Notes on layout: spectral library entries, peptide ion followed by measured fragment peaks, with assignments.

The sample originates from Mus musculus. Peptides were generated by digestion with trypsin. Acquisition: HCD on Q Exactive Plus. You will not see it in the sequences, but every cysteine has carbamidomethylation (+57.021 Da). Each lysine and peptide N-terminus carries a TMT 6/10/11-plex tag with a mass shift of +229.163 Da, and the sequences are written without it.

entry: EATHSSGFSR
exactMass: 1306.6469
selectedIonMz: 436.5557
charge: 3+
m_z: [777.361,650.288,640.356,640.304,622.294,604.282,582.249,553.273,535.261,531.297,513.287,503.303,487.306,487.272,466.240,430.552,430.250,424.549,420.032,414.937,412.709,404.234,403.735,402.255,398.711,389.185,380.180,378.197,375.271,371.236,370.734,364.200,359.212,358.228,355.195,351.166,334.681,331.217,320.684,311.679,298.671,263.191,262.150,248.180,247.196,247.177,245.181,245.124,230.170,214.082,211.119,202.118,177.102,176.160,175.119,164.920,158.092,147.076,140.045,120.081,116.071,112.087,111.056,110.072]
i: [1,1,1,34,4,3,4,16,3,42,14,9,2,11,10,9,27,3,9,1,1,4,1,7,2,1,6,4,2,6,1,3,16,1,3,2,9,4,17,3,6,3,3,43,5,3,1,10,18,3,1,1,1,1,16,9,6,1,6,11,1,3,4,100]
ion: ["y7",null,null,"y6","y6-H2O",null,null,"y5","y5-H2O","b3","b3-H2O","a3",null,null,"y4","prec-H2O^3","b2",null,null,null,"b6-H2O^2",null,null,"a2",null,"y7^2","y7-H2O^2","b5^2",null,null,null,null,"b1",null,null,null,"b4^2","a1",null,null,null,null,"y2",null,null,null,null,"y2-NH3","cleaved tag",null,null,null,null,null,"y1",null,"y1-NH3",null,null,"immonium F",null,"immonium R-NH3",null,"immonium H"]
Chance of being right: 99%

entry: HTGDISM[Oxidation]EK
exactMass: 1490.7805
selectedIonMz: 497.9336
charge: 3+
m_z: [790.437,753.407,739.384,702.360,677.354,675.386,668.893,667.890,667.397,657.377,652.352,640.324,588.354,576.309,574.301,556.292,525.297,515.302,505.317,505.274,487.308,487.271,468.276,465.767,420.723,411.718,376.275,367.228,363.210,359.212,354.204,339.233,338.196,331.217,329.192,320.665,311.660,294.681,263.152,262.183,258.155,254.147,248.180,247.196,245.180,241.139,234.641,230.170,225.636,201.123,191.092,188.159,176.159,175.119,173.149,171.076,170.120,158.092,154.049,153.066,136.076,110.071,102.055,101.071]
i: [6,6,7,9,10,22,19,19,8,6,7,100,21,9,8,6,7,6,56,8,17,13,6,23,6,25,61,31,20,11,9,7,12,5,8,84,10,9,9,32,7,10,12,6,6,8,10,97,7,7,6,7,10,26,8,11,6,7,11,10,7,13,6,6]
ion: [null,"b5","y4",null,null,"y4-CH4SO",null,null,null,null,"y3","b4","y3-CH4SO",null,null,null,"b3",null,"y2",null,"y2-H2O",null,"b2",null,"b6^2","b6-H2O^2","y1","b1",null,null,null,"a1",null,null,null,"b4^2","b4-H2O^2",null,"b3^2",null,null,"b3-H2O^2",null,null,null,null,"b2^2","cleaved tag","b2-H2O^2","int IS",null,null,null,null,null,null,null,null,null,null,null,"immonium H","immonium E",null]
Chance of being right: 99%

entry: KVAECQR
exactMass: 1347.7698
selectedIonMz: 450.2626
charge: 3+
m_z: [1040.532,1038.541,1036.525,1034.521,1032.518,1021.514,762.352,730.452,728.446,701.452,663.286,649.849,626.842,596.828,596.327,595.828,592.250,588.331,587.821,587.314,573.837,560.309,541.285,532.320,529.368,523.806,509.807,478.301,463.206,452.304,444.588,444.259,443.790,432.309,429.793,419.927,379.269,376.275,365.272,343.750,329.753,303.176,294.217,289.096,286.150,280.219,270.108,269.123,268.139,247.196,230.170,226.118,188.159,176.159,175.119,173.149,158.092,156.123,133.043,116.070,115.087,112.087,110.071,101.071]
i: [8,17,13,16,9,3,18,6,3,3,23,6,6,100,88,52,8,8,13,7,11,12,3,13,3,20,22,7,24,7,10,7,61,8,25,4,37,3,10,18,28,7,25,7,3,39,3,3,6,4,63,6,8,16,49,3,18,3,15,11,8,13,3,8]
ion: [null,null,null,null,null,null,"y6",null,null,null,"y5",null,null,null,null,null,"y4",null,null,null,null,null,null,null,null,"b5^2",null,null,"y3",null,"prec-NH3^3","prec-H2O^3","b4^2",null,null,null,"b3^2",null,null,"b2^2",null,"y2","b1^2",null,"y2-NH3",null,null,null,null,null,"cleaved tag",null,null,null,"y1",null,"y1-NH3",null,"immonium C(cam)",null,null,"immonium R-NH3",null,"immonium Q"]
Chance of being right: 99%

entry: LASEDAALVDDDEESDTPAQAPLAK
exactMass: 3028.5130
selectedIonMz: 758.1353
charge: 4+
m_z: [1133.579,1099.620,1024.634,1000.551,996.523,888.954,887.467,886.470,859.469,837.929,816.430,745.392,728.486,684.343,657.450,630.367,587.312,578.300,567.294,560.397,501.323,473.328,463.185,447.313,444.238,414.291,408.718,376.276,374.119,373.200,368.193,346.088,343.254,332.109,330.130,329.228,304.114,297.156,276.166,259.092,245.077,241.082,232.140,231.061,230.170,227.103,217.082,215.103,211.144,200.103,199.108,199.071,186.124,185.165,183.149,175.119,169.097,141.102,136.076,120.081,110.072,107.967,102.055,101.072]
i: [9,9,13,29,8,6,82,5,5,4,39,52,20,6,100,7,4,7,10,15,6,10,5,44,10,8,14,34,4,7,11,7,9,4,5,20,4,27,4,7,10,4,5,8,23,5,13,6,7,5,6,4,5,5,18,6,13,12,6,5,12,4,8,4]
ion: [null,"b9","y8","b8",null,null,"b7",null,"a7",null,"b6","b5","y5",null,"y4","b4",null,null,null,"y3","b3","a3",null,"y2",null,"b2",null,"y1","int DEE",null,"int PAQA","int DDD","b1","int SED","int VDD","y4^2","int SDT","int PAQ",null,"int EE","int ED","int EE-H2O",null,"int DD","cleaved tag",null,"int SE","int VD","int PL","int AQ","int TP","int SE-H2O",null,null,"int PL-CO",null,"int PA","int PA-CO",null,null,null,null,"immonium E","immonium Q"]
Chance of being right: 99%

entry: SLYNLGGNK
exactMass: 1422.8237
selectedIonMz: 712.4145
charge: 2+
m_z: [1267.703,1266.700,1250.675,1195.665,1107.626,1066.574,994.553,878.495,877.494,831.483,824.448,820.474,793.479,792.480,781.346,767.428,717.441,707.389,703.907,703.411,680.363,639.367,611.368,604.359,593.347,583.375,565.353,547.336,540.301,490.316,463.306,448.234,430.284,425.181,412.726,412.273,403.228,402.290,400.274,393.231,386.202,376.274,317.201,315.258,311.138,289.206,289.186,283.143,278.112,248.180,230.169,218.149,188.159,175.156,175.118,173.149,159.091,158.092,157.132,155.117,136.075,120.081,110.071,109.076]
i: [32,2,6,2,2,2,9,3,2,12,2,11,2,2,12,3,9,22,10,2,2,5,7,25,18,6,2,10,5,2,2,2,24,7,2,5,11,9,2,5,10,20,42,2,8,9,18,16,5,20,100,18,10,15,10,2,5,3,2,5,20,9,8,9]
ion: [null,null,null,null,"y8",null,"y7","b6 13C","b6","y6",null,"b5",null,"a5",null,null,"y5","b4","prec-NH3^2","prec-H2O^2",null,null,null,"y4","b3",null,"a3","y3",null,"y2",null,null,"b2",null,null,"b2-H2O",null,"a2",null,null,null,"y1","b1",null,null,"a1",null,null,null,null,"cleaved tag",null,null,null,null,null,null,null,null,null,"immonium Y",null,null,null]
Chance of being right: 99%

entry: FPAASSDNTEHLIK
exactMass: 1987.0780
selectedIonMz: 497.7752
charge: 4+
m_z: [839.513,837.505,836.505,765.466,739.500,722.882,687.368,686.861,685.385,684.250,668.853,652.386,643.850,643.349,637.372,619.365,616.364,602.442,600.334,599.836,597.222,591.323,588.369,580.448,545.327,544.326,542.319,517.332,505.316,490.322,489.358,474.290,444.224,434.773,400.146,377.237,376.275,376.236,372.714,370.254,349.242,343.253,315.258,267.108,251.149,249.097,248.180,237.648,236.414,230.181,230.169,230.077,223.651,223.155,221.103,188.159,186.153,176.159,175.071,173.150,159.076,157.060,147.076,110.071]
i: [18,17,11,6,12,2,5,4,2,2,2,13,5,5,2,4,19,36,6,5,2,2,5,2,72,2,5,16,6,6,50,11,3,2,2,100,62,2,2,15,22,11,7,6,8,2,2,8,2,2,73,2,7,7,2,2,2,6,4,2,2,7,6,36]
ion: [null,null,null,null,"y4",null,"y10^2 13C","y10^2","b5-H2O",null,null,null,"y9^2 13C","y9^2",null,null,"b4","y3","y8^2 13C","y8^2",null,"y8-NH3^2","a4",null,"b3",null,"y7^2","a3",null,null,"y2","b2",null,"y5^2",null,"b1","y1",null,null,"y4^2","a1",null,null,"int EH","int HL","int EH-H2O",null,null,null,null,"cleaved tag","int DN",null,"int HL-CO",null,null,null,null,"int SS",null,"int AS","int SS-H2O","int SS-CO","immonium H"]
Chance of being right: 99%